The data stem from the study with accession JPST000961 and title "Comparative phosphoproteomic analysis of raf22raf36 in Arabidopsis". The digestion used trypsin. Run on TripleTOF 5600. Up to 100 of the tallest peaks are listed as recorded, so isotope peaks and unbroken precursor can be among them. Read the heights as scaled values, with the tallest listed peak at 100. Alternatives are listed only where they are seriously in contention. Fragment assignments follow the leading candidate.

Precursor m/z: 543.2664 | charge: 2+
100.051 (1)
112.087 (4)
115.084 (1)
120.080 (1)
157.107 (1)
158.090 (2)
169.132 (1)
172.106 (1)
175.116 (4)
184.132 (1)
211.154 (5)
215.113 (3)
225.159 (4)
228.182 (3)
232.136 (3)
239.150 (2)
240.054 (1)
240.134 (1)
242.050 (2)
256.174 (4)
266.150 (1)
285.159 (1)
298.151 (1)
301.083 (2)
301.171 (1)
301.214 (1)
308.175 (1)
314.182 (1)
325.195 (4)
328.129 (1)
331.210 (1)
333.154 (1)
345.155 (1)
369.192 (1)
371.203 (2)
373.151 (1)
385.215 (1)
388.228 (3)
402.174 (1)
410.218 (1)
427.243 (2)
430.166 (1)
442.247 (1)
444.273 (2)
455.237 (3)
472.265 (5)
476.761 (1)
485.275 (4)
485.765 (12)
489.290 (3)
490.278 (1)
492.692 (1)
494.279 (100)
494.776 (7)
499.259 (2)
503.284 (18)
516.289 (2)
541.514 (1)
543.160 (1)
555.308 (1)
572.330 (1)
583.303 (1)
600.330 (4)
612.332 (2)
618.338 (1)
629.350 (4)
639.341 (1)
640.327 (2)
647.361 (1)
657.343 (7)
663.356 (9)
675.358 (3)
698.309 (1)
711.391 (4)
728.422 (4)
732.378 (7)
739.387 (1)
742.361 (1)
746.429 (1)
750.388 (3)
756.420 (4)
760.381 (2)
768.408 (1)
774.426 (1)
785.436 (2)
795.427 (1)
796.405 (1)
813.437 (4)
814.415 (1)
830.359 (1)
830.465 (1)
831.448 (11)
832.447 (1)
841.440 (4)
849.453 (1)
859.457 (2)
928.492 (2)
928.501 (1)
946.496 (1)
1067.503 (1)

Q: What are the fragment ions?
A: 175.116: y1+; 232.136: y2+; 331.210: y3+; 388.228: y4+; 516.289: y5+; 663.356: y6+; 830.359: y7+; 256.174: b2+; 698.309: b5+; 157.107: y1-H2O+; 158.090: y1-NH3+; 215.113: y2-NH3+; 314.182: y3-NH3+; 371.203: y4-NH3+; 499.259: y5-NH3+; 732.378: y7-H3PO4+; 831.448: y8-H3PO4+; 239.150: b2-NH3+; 325.195: b3-H3PO4+; 472.265: b4-H3PO4+; 600.330: b5-H3PO4+; 657.343: b6-H3PO4+; 756.420: b7-H3PO4+; 813.437: b8-H3PO4+; 228.182: a2+; 494.279: parent-H3PO4++; 333.154: internal-FQG; 112.087: imm(R-NH3); 120.080: imm(F); 832.447: y8-H3PO4+ M+1

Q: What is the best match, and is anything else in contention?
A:
1) RVS[+79.9663]FQGVGR | 99%

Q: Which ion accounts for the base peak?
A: m/z 494.279 is identified as parent-H3PO4++, representing the whole peptide after loss of phosphoric acid.

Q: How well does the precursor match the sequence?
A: A theoretical m/z of 543.2662 puts the error at +0.3 ppm.

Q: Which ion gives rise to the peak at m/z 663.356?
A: Assignment for m/z 663.356: y6+, i.e. the last 6 residues (FQGVGR), charge 1+.

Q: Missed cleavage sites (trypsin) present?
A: 1 missed, following R1.